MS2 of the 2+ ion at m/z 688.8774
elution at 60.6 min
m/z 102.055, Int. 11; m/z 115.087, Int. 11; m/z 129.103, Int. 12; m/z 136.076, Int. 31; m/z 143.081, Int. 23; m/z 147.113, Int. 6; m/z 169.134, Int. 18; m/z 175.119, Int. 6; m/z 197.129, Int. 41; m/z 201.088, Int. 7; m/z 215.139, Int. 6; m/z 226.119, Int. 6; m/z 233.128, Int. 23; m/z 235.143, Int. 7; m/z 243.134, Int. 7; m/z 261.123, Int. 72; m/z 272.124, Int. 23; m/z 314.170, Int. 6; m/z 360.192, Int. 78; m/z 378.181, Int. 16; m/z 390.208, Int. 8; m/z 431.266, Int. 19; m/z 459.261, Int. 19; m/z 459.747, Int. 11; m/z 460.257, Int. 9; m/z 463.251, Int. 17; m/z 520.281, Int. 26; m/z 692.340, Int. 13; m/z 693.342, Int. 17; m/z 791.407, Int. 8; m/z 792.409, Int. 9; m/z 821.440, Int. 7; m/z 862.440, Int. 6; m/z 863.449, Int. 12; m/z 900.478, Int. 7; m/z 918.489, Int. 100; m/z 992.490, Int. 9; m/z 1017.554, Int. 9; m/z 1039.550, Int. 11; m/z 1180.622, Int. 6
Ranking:
- VPYVPGSTISTQK	99%
Mods: none | Calculated monoisotopic mass: 1375.7347 Da | Share of listed intensity explained: 66% | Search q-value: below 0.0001 | Precursor neutral mass: 1375.740 Da
Peaks accounted for: 918.49 (y9), 360.19 (b3), 261.12 (internal-PY), 197.13 (b2), 136.08 (Y immonium), 233.13 (internal-PY-CO), 431.27 (a4), 459.26 (b4), 169.13 (a2), 463.25 (y4), 129.10 (y1-H2O), 459.75 (y9(2+)), 1017.55 (y10), 821.44 (y8), 900.48 (y9-H2O), 147.11 (y1), 215.14 (internal-TI), 1180.62 (y11)
Looks chimeric with: AAELEAVGSAVC[Carbamidomethyl]AK (2+), giving 143.08 (b2), 272.12 (b3), 378.18 (y3), 692.34 (y7), 791.41 (y8), 862.44 (y9)

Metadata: Taxon: Chlamydomonas reinhardtii. The sample: strain: 21gr (CC-1690, mt+); genotype: wild type; material: cilia. The proteins underwent trypsin digestion. Spectra were recorded on Q Exactive HF using HCD fragmentation.